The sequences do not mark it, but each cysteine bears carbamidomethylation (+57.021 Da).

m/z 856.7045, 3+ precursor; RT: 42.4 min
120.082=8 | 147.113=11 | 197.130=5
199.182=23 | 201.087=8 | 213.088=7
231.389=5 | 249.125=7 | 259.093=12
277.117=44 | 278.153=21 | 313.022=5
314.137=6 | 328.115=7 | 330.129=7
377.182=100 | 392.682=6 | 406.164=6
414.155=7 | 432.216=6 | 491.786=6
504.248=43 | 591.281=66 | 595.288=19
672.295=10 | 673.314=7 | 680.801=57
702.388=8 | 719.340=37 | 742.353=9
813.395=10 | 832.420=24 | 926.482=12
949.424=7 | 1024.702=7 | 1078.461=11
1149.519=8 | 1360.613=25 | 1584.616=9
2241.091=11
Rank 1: FELTEEEAEEPDDNSLQSPEMK at M+1 (90%)
Mods: none
Chemical formula: C107H163N25O46S
Monoisotopic mass: 2566.0905 Da
Source protein: Forkhead box protein R2 (FOXR2, Q6PJQ5)
Residues: 152-173
Identified fragments: {"147.113": "y1", "278.153": "y2", "504.248": "y4", "591.281": "y5", "719.340": "y6", "832.420": "y7", "1360.613": "y12", "680.801": "y12++", "277.117": "b2", "949.424": "b8", "1078.461": "b9", "672.295": "y12-NH3++", "249.125": "a2", "201.087": "int EA", "213.088": "int PD", "259.093": "int EE", "314.137": "int SPE", "328.115": "int PDD", "330.129": "int EEA", "120.082": "imm(F)"}

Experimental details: Derived from Homo sapiens. Fragmentation = HCD.